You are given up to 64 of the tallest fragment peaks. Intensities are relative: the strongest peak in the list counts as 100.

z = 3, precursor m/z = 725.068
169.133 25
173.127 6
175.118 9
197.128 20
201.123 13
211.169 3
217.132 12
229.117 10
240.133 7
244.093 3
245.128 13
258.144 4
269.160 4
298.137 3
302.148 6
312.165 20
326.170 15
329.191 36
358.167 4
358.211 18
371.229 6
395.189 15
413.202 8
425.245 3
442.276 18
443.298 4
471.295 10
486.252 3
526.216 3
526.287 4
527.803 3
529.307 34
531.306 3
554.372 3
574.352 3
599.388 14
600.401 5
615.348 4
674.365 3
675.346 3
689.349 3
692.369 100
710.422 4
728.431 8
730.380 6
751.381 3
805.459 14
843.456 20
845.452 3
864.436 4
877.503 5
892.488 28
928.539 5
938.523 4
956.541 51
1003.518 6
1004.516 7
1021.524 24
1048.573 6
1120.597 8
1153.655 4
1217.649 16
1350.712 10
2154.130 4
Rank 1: DLEKPFLLPVESIYSIPGR
Estimated probability: 0.99
PTMs: none; Cleavages seen: 14 of 18; From protein: Elongation factor Tu (TUFM, A0A8C0PZN9); Order not shown by the fragments: D1-L2, E3-K4, P5-F6, P17-G18
Peak identities:
169.133 25 internal PV-CO
173.127 6 ?
175.118 9 y1+
197.128 20 internal PV
201.123 13 a2+
211.169 3 ?
217.132 12 internal PF-CO
229.117 10 b2+
240.133 7 internal EK-H2O
244.093 3 ?
245.128 13 internal PF
258.144 4 internal EK
269.160 4 ?
298.137 3 ?
302.148 6 ?
312.165 20 y3-NH3+
326.170 15 internal PVE
329.191 36 y3+
358.167 4 ?
358.211 18 internal PFL
371.229 6 internal LEK
395.189 15 ?
413.202 8 internal PVES
425.245 3 y4-NH3+
442.276 18 y4+
443.298 4 ?
471.295 10 internal PFLL
486.252 3 b4+
526.216 3 ?
526.287 4 internal PVESI
527.803 3 ?
529.307 34 y5+
531.306 3 ?
554.372 3 ?
574.352 3 ?
599.388 14 ?
600.401 5 ?
615.348 4 ?
674.365 3 y6-H2O+
675.346 3 y6-NH3+
689.349 3 internal PVESIY
692.369 100 y6+
710.422 4 ?
728.431 8 ?
730.380 6 b6+
751.381 3 ?
805.459 14 y7+
843.456 20 b7+
845.452 3 ?
864.436 4 ?
877.503 5 ?
892.488 28 y8+
928.539 5 ?
938.523 4 b8-H2O+
956.541 51 b8+
1003.518 6 y9-H2O+
1004.516 7 y9-H2O+ 13C
1021.524 24 y9+
1048.573 6 ?
1120.597 8 y10+
1153.655 4 ?
1217.649 16 y11+
1350.712 10 b12-H2O+
2154.130 4 ?

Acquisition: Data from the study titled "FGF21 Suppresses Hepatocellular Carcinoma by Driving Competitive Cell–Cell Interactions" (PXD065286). Organism(s): Canis lupus familiaris. Recorded for this sample: strain: MDCK; material: cells; genotype: FLAG-tagged ASK1 stable expression with tetracycline-inducible Scrib shRNA; extract: biotin switch, anti-FLAG immunoprecipitation of ASK1, trypsin digest. Proteins were digested with trypsin. The spectra were recorded on Q Exactive.